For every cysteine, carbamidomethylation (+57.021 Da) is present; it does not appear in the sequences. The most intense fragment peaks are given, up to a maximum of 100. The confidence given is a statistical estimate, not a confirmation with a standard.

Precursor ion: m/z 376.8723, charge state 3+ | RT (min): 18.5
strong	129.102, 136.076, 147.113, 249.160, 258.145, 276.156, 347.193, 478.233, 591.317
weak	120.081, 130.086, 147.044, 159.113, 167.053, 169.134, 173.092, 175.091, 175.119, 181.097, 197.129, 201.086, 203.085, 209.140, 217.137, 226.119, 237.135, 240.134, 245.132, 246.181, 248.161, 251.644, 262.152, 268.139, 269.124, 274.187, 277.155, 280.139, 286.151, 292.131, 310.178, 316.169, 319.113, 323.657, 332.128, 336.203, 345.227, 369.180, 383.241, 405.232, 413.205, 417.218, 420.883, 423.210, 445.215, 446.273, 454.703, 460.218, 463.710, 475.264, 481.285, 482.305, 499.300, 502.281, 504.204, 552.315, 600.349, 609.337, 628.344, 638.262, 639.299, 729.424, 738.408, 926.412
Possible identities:
1. YQVSVNKYK, firm
Mods: none | Elemental formula: C52H81N13O15 | Precursor error: -2.2 ppm | Share of listed intensity explained: 40% | Bond coverage: 5 of 8 | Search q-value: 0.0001 | Order taken from the database: Y1-Q2, V3-S4, N6-K7
Fragment annotation: y(1) +K at 147.113 | y(2) +Y at 310.178 | y(4) +NK at 552.315 | b(2) +YQ at 292.131 | b(4) +VS at 478.233 | y(1)-H2O at 129.102 | y(1)-NH3 at 130.086 | b(4)-H2O at 460.218 | imm. Y at 136.076

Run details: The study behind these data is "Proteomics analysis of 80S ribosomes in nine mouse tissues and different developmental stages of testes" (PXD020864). The sample material stems from Mus musculus. The peptides result from digestion with trypsin. Measured on Orbitrap Fusion Lumos (HCD).